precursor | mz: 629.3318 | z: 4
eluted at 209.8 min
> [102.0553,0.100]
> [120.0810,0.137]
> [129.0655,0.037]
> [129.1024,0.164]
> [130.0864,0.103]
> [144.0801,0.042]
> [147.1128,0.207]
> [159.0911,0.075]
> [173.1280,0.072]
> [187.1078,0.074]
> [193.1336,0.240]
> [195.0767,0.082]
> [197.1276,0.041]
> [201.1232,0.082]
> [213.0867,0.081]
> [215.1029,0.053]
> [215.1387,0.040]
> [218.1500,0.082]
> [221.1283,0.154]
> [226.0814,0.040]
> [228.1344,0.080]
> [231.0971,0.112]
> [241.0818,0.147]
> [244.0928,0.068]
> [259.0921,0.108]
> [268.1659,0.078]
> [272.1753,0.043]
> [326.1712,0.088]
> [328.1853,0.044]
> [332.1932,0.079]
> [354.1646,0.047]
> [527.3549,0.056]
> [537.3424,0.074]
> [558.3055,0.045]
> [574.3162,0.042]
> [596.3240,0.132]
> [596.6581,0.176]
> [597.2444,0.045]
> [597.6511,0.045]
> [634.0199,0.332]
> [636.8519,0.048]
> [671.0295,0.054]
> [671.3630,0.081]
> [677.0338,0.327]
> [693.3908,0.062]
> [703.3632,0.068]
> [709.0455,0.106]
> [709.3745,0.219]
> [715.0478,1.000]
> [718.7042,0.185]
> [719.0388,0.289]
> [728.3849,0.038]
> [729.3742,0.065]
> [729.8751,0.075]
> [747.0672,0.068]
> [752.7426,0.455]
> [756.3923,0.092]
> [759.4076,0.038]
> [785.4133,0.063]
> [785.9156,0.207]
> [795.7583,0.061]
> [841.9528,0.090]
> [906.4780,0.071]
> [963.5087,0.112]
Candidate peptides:
1. EEINELNRMIQRLTAEIENAK | 99%
PTMs: none
Theoretical neutral mass: 2513.2908 Da
Precursor mass error: +2.9 ppm
Intensity explained: 58%
Bond coverage: 14 of 20
Protein match: Keratin, type II cuticular Hb5 (KRT85, P78386)
Position in protein: 337-357
Protein's organism: Homo sapiens
Neutral mass: 2513.298 Da
Order not fixed by the main ion series: R8-M9, Q11-A15, I17-E18
Ion assignments: 147.11 (y1+), 218.15 (y2+), 332.19 (y3+), 574.32 (y5+), 703.36 (y6+), 636.85 (y11++), 693.39 (y12++), 558.31 (y14+++), 596.32 (y15+++), 634.02 (y16+++), 677.03 (y17+++), 715.05 (y18+++), 752.74 (y19+++), 795.76 (y20+++), 259.09 (b2+), 906.48 (b15++), 129.10 (y1-H2O+), 130.09 (y1-NH3+), 201.12 (y2-NH3+), 756.39 (y7-H2O+), 241.08 (b2-H2O+), 354.16 (b3-H2O+), 102.06 (a1+), 231.10 (a2+), 197.13 (internal LT-H2O), 215.14 (internal LT), 226.08 (internal NE-H2O), 228.13 (internal IN), 244.09 (internal NE), 596.66 (y15+++ M+1)

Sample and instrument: The sample was sourced from Homo sapiens. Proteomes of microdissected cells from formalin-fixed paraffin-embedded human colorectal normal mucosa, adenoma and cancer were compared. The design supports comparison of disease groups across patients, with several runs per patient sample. Conditions of this sample: material: colorectal tissue, microdissected cells (FFPE); clinical group: adenoma. Cleavage enzyme: trypsin. The peptide ions were fragmented by HCD.